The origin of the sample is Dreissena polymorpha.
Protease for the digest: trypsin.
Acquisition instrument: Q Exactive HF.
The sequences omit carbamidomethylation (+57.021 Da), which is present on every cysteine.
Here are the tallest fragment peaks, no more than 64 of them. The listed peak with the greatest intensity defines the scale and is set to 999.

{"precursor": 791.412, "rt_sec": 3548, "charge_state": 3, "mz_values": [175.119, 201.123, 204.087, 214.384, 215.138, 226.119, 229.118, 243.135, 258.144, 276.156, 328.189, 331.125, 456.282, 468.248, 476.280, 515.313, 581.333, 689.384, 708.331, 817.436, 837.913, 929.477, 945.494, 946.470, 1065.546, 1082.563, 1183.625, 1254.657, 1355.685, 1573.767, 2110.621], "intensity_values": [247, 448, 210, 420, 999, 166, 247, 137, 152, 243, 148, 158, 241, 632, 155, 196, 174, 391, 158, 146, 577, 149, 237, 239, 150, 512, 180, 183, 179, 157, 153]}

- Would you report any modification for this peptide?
  None.

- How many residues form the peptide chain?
  A total of 21 residues.

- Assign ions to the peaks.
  [(276.156, "y2 +EK"), (476.280, "y4 +SL"), (689.384, "y6 +VN"), (817.436, "y7 +Q"), (945.494, "y8 +Q"), (1082.563, "y9 +H"), (1183.625, "y10 +T"), (1254.657, "y11 +A"), (1355.685, "y12 +T"), (1573.767, "y14 +SM"), (837.913, "y15++ +T"), (1065.546, "y19++"), (243.135, "b2 +EI"), (258.144, "y2-H2O"), (468.248, "b4-H2O"), (581.333, "b5-H2O"), (215.138, "a2"), (201.123, "int. VT"), (229.118, "int. DL"), (328.189, "int. DLV"), (456.282, "int. KDLV")]

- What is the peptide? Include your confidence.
  EIKDLVTSMTATHQQVNSLEK
Probability correct: 99%
Other possibilities: none

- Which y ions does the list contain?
  y2, y4, y6, y7, y8, y9, y10, y11, y12, y14, y15 and y19.

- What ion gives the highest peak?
  Peak m/z 215.138 -> a2: the first 2 residues (EI), charge 1+, minus CO.

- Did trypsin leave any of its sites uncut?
  Yes, 1: after K3.